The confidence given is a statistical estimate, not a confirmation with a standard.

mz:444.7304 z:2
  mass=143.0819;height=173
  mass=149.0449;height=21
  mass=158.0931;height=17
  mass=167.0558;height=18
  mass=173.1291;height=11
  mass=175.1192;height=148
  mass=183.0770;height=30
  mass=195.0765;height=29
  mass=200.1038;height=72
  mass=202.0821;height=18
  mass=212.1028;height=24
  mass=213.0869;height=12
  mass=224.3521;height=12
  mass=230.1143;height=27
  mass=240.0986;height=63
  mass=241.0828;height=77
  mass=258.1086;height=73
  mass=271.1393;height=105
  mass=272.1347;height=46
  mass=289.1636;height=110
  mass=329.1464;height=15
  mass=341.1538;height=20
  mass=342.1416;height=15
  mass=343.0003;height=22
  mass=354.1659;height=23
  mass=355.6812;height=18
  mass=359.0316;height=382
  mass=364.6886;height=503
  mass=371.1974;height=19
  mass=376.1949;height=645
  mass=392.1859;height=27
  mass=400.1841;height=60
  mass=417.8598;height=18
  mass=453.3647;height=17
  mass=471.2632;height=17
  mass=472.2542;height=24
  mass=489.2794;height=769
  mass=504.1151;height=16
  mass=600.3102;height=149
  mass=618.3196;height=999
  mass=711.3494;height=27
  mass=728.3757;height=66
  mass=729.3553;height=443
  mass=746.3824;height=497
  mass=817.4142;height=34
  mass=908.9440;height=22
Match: AAQELSNR, very high
Modified residues: none
Elemental formula: C35H61N13O14
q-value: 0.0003
Measured neutral mass: 887.446 Da
Stretches of unproven order: none
Matched peaks: 143.0819 b2 | 158.0931 y1-NH3 | 175.1192 y1 | 200.1038 AQ internal | 202.0821 SN internal | 230.1143 QE-CO internal | 240.0986 QE-H2O internal | 258.1086 QE internal | 271.1393 b3 | 272.1347 y2-NH3 | 289.1636 y2 | 329.1464 AQE internal | 364.6886 y6-H2O(2+) | 376.1949 y3 | 400.1841 b4 | 471.2632 y4-H2O | 472.2542 y4-NH3 | 489.2794 y4 | 618.3196 y5 | 728.3757 y6-H2O | 729.3553 y6-NH3 | 746.3824 y6 | 817.4142 y7

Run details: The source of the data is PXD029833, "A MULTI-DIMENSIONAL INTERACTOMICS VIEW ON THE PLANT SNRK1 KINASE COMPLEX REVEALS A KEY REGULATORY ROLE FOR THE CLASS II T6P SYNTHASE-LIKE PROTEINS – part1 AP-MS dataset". The origin of the sample is Arabidopsis thaliana. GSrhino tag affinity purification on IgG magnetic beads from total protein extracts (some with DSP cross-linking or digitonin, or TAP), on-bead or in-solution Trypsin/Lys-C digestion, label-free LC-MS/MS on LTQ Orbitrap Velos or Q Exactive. Digestion was done with trypsin.